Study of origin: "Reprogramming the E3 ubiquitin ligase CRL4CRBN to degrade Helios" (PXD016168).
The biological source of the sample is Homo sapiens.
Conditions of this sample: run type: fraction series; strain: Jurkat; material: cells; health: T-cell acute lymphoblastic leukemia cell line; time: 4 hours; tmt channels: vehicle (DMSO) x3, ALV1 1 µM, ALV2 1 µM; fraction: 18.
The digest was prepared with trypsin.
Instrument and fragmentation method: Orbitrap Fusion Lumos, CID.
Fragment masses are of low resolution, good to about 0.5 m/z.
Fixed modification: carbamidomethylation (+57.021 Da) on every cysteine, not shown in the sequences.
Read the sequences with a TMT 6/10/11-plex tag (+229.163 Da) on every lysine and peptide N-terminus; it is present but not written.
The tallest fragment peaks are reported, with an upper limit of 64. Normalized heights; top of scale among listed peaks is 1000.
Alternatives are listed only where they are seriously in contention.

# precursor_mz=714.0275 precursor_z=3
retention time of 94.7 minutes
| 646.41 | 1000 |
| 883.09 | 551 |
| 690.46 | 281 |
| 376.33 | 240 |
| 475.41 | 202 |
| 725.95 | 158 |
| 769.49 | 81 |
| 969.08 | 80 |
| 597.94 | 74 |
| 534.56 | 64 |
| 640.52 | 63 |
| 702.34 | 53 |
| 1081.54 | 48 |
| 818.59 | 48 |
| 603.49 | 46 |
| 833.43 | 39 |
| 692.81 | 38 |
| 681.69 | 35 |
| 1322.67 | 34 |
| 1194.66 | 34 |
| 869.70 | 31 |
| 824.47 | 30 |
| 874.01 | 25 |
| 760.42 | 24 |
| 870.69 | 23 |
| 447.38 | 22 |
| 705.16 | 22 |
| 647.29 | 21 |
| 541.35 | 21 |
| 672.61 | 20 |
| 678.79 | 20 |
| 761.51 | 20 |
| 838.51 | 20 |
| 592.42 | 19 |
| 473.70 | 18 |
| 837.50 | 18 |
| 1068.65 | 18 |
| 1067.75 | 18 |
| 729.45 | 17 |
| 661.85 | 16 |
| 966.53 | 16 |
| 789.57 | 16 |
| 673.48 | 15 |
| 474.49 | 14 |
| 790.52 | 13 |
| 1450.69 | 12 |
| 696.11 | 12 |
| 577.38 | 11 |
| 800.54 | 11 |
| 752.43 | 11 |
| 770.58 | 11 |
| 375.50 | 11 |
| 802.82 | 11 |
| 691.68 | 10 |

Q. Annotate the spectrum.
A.
mz,ion
376.33,y1 +K
475.41,y2 +V
603.49,y3 +Q
818.59,y6 +GAS
577.38,b3 +SEM
966.53,b6 +MEE
1081.54,b7 +D
541.35,b7²⁺
1194.66,b8 +L
597.94,b8²⁺
1322.67,b9 +Q
1450.69,b11 +GA
725.95,b11²⁺
769.49,b12²⁺ +S
833.43,b13²⁺ +Q
883.09,b14²⁺ +V
760.42,b12-H2O²⁺
824.47,b13-H2O²⁺
874.01,b14-H2O²⁺
690.46,y4 or b10²⁺

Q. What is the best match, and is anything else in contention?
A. SEMMEEDLQGASQVK (secure)